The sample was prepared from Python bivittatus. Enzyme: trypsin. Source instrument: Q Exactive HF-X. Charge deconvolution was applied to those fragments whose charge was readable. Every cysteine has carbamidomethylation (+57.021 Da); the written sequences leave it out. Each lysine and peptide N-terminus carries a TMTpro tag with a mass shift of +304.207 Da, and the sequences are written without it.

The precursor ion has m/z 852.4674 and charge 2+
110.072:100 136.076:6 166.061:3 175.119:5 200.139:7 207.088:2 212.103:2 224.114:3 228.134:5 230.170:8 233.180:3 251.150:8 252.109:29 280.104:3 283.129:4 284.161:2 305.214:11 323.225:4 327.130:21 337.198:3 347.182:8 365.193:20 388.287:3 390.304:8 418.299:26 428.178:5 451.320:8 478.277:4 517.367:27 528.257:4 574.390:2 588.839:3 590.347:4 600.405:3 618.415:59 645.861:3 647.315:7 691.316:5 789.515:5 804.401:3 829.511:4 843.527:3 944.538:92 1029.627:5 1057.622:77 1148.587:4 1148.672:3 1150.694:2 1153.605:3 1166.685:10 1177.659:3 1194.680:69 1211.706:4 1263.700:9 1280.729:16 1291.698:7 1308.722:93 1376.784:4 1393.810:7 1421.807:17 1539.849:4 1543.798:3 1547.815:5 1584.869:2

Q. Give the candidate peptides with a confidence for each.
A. LVTPNDIHNIYT
Posterior probability: 99%

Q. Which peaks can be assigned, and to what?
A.
- 110.072: imm. H
- 136.076: imm. Y
- 200.139: int(NI-CO)
- 212.103: int(PN)
- 224.114: int(HN-CO)
- 228.134: int(NI)
- 251.150: int(IH)
- 252.109: int(HN)
- 283.129: y(2)
- 305.214: tag ion
- 327.130: int(PND)
- 365.193: int(IHN)
- 390.304: a(1)
- 418.299: b(1)
- 428.178: int(TPND)
- 478.277: int(IHNI)
- 517.367: b(2)
- 528.257: int(HNIY)
- 588.839: b(8)-H2O++
- 600.405: b(3)-H2O
- 618.415: b(3)
- 645.861: b(9)-H2O++
- 647.315: y(5)
- 691.316: int(PNDIHN)
- 829.511: b(5)
- 944.538: b(6)
- 1029.627: a(7)
- 1057.622: b(7)
- 1166.685: a(8)
- 1177.659: b(8)-NH3
- 1194.680: b(8)
- 1280.729: a(9)
- 1291.698: b(9)-NH3
- 1308.722: b(9)
- 1393.810: a(10)
- 1421.807: b(10)
- 1584.869: b(11)

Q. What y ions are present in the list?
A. y2 and y5.

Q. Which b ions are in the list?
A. b1, b2, b3, b5, b6, b7, b8, b9, b10 and b11.

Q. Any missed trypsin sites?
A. Missed sites: 0.

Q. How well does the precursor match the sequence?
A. Calc. m/z 852.4680, error -0.7 ppm.